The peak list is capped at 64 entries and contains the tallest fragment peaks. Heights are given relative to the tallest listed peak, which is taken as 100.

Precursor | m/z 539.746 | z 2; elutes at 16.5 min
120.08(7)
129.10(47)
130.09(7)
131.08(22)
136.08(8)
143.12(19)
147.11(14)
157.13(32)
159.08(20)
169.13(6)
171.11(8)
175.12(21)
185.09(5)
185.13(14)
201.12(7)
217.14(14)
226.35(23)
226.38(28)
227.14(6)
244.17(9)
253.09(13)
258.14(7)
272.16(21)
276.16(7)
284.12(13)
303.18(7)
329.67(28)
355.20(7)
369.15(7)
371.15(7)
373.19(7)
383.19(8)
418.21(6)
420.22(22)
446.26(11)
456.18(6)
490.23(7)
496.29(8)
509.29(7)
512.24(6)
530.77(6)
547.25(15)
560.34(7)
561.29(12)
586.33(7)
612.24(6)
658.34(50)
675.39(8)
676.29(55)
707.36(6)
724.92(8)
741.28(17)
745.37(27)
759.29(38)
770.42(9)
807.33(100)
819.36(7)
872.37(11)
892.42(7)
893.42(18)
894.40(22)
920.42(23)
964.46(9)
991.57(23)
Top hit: SAIMEENER (99%)
PTMs: none
Monoisotopic mass: 1077.4761 Da
Intensity explained: 29%
Cleavages seen: 6 of 8
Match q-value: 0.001
Precursor neutral mass: 1077.477 Da
Peak labels: {"y1": 175.12, "y3": 418.21, "y4": 547.25, "y5": 676.29, "y6": 807.33, "y7": 920.42, "b2": 159.08, "b3": 272.16, "a2": 131.08, "a3": 244.17}
Further peaks fit a co-eluting peptide: SSGHSSSELSPDAVEK/3 at m/z 539.59, with y1 147.11, y2 276.16, y4 446.26, b5 456.18, y5 561.29, y6 658.34, y7 745.37, b8 759.29, b9 872.37

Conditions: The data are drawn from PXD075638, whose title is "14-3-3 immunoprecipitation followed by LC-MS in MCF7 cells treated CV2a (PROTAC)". The specimen is from Homo sapiens. Sample details: strain: MCF7; material: cells; extract: pan-14-3-3 immunoprecipitation. The proteins underwent trypsin digestion. The peptide ions were fragmented by HCD; the mass spectrometer was Orbitrap Exploris 480.